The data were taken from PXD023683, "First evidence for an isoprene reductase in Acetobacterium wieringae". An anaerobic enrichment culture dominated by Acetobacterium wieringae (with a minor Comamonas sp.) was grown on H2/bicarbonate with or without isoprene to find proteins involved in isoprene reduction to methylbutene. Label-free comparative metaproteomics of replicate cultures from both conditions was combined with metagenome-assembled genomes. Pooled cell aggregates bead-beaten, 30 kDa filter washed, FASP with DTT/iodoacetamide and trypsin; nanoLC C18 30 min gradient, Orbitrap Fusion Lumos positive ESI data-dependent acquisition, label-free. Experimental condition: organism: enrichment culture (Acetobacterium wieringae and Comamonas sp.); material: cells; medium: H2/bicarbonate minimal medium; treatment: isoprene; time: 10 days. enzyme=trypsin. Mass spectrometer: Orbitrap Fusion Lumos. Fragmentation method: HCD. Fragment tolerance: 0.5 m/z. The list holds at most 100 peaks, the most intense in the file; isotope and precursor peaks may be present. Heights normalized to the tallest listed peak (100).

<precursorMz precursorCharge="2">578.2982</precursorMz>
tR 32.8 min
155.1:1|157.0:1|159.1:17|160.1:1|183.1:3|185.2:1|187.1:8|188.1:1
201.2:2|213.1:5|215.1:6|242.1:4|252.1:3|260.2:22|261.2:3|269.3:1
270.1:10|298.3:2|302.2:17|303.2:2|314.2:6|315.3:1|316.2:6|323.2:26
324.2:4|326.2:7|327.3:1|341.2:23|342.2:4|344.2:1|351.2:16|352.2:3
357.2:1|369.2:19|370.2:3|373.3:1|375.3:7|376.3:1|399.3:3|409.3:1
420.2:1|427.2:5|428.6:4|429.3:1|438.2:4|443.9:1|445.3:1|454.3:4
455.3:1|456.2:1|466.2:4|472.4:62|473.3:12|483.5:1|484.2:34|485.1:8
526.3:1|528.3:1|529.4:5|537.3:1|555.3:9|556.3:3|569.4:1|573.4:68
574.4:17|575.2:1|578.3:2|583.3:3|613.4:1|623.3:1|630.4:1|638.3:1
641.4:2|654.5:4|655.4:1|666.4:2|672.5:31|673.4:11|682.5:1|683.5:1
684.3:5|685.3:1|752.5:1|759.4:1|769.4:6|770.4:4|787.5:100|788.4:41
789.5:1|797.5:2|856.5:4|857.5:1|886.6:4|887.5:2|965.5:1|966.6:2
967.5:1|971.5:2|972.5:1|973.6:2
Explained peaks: 260.2: y2, 375.3: y3, 472.4: y4, 573.4: y5, 672.5: y6, 787.5: y7, 886.6: y8, 183.1: b2, 270.1: b3, 369.2: b4, 484.2: b5, 583.3: b6, 684.3: b7, 454.3: y4-H2O, 654.5: y6-H2O, 769.4: y7-H2O, 252.1: b3-H2O, 351.2: b4-H2O, 466.2: b5-H2O, 666.4: b7-H2O, 341.2: a4, 555.3: y5-H2O or a6, 370.2: b4 13C, 376.3: y3 13C, 473.3: y4 13C, 485.1: b5 13C, 574.4: y5 13C, 673.4: y6 13C, 685.3: b7 13C, 788.4: y7 13C, 887.5: y8 13C
ID: (pyro)-QASVDVTPDLK (prob. 0.99)
Mods: cyclisation to pyroglutamate on the N-terminus | Molecular formula: C50H82N12O19 | Calculated mass: 1154.5819 Da | Matched intensity: 72% | Bonds covered: 8 of 10 | Precursor neutral mass: 1154.582 Da | Residues whose order the peaks leave open: Q1-A2, L10-K11